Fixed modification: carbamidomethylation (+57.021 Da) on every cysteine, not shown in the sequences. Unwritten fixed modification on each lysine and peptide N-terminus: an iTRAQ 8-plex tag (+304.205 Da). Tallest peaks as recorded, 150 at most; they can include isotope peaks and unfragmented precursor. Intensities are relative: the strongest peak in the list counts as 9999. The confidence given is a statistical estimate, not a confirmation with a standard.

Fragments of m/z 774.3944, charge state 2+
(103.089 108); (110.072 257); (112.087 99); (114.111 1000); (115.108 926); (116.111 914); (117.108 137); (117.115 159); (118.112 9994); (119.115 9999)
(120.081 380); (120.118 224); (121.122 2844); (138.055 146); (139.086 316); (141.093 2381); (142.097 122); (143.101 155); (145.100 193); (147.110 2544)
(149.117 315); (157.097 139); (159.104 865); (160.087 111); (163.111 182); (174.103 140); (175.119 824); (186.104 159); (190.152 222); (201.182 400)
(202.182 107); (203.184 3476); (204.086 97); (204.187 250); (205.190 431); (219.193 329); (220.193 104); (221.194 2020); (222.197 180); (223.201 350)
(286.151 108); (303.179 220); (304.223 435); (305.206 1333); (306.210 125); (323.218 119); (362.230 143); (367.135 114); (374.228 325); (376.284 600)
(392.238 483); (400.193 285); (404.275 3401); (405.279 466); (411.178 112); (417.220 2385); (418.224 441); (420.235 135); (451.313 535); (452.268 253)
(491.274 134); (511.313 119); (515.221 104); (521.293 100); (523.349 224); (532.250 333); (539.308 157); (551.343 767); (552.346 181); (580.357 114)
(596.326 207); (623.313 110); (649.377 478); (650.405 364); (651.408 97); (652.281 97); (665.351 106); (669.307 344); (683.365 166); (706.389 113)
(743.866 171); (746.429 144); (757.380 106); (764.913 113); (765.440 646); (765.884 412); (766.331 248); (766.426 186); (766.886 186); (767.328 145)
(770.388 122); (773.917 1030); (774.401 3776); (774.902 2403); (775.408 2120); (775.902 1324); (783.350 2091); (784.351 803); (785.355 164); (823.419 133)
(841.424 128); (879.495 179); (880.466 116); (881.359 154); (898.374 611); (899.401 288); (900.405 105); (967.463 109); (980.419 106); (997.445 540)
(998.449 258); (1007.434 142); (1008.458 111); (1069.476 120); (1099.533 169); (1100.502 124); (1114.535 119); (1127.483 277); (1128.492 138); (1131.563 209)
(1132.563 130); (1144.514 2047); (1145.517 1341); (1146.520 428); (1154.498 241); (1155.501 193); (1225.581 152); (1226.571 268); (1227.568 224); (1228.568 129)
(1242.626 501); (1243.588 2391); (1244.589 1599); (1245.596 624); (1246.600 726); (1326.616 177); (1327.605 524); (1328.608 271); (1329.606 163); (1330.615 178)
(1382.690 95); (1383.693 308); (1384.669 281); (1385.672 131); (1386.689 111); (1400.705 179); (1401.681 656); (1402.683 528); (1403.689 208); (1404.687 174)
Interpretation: VFVDNHDNQR (confidence 99%)
Modifications: only the fixed ones
Formula: C59[13C]7H102N21[15N]O21
Precursor mass error: -3.4 ppm
Bonds covered: 9 of 9
Peptide ends: one end was not made by the enzyme
Residues the ladder does not order: none
Assignments:
- 119.115: reporter
- 118.112: reporter
- 774.401: p²⁺
- 404.275: b1
- 121.122: reporter
- 774.902: p²⁺ 13C
- 417.220: y3
- 775.408: p²⁺ 13C2
- 783.350: y6
- 1144.514: y9
- 1145.517: y9 13C
- 114.111: reporter
- 115.108: reporter
- 116.111: reporter
- 175.119: y1
- 784.351: y6 13C
- 551.343: b2
- 765.440: b4
- 898.374: y7
- 376.284: a1
- 997.445: y8
- 405.279: b1 13C
- 418.224: y3 13C
- 1146.520: y9 13C2
- 765.884: p-NH3²⁺
- 650.405: b3
- 669.307: y5
- 532.250: y4
- 400.193: y3-NH3
- 1127.483: y9-NH3
- 998.449: y8 13C
- 110.072: immonium H
- 766.331: y6-NH3
- 120.118: reporter
- 523.349: a2
- 303.179: y2
- 1131.563: b7
- 552.346: b2 13C
- 879.495: b5
- 785.355: y6 13C2
- 117.115: reporter
- 881.359: y7-NH3
- 767.328: y6-NH3 13C
- 1128.492: y9-NH3 13C
- 117.108: reporter
- 1132.563: b7 13C
- 1114.535: b7-NH3
- 367.135: DNH internal
- 623.313: b8²⁺
- 286.151: y2-NH3
- 980.419: y8-NH3
- 515.221: y4-NH3
- 112.087: immonium R-NH3
- 652.281: y5-NH3
- 651.408: b3 13C

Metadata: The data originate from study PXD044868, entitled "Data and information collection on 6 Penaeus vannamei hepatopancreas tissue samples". Sampled organism(s): Penaeus vannamei. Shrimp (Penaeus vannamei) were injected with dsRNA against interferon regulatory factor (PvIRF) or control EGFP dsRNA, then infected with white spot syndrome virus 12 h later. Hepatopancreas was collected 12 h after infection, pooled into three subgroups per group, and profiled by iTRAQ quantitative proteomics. Sample details: material: hepatopancreas; treatment: white spot syndrome virus infection; time: 12 h post infection. The enzyme used for digestion was trypsin. Recorded on Q Exactive HF.